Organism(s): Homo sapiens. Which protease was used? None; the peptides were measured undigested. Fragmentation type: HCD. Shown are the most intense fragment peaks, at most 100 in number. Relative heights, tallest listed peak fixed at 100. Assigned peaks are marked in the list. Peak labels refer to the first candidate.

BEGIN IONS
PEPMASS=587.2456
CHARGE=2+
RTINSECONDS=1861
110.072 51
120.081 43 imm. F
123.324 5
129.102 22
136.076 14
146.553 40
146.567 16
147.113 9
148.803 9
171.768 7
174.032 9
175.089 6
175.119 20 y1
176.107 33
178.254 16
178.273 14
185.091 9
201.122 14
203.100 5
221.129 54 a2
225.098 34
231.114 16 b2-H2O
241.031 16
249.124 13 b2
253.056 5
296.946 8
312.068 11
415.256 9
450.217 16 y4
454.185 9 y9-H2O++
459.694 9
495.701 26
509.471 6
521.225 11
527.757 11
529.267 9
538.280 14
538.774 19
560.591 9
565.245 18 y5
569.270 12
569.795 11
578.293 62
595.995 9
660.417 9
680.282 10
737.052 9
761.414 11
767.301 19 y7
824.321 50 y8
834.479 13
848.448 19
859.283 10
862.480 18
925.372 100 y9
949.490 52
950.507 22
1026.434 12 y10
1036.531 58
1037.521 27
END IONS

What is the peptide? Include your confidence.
{"FTTGSDDATCR": 0.99}

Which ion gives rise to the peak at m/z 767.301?
At m/z 767.301: y7, corresponding to the last 7 residues (SDDATCR), charge 1+.

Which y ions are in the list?
y1, y4, y5, y7, y8, y9 and y10.

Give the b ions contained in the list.
b2.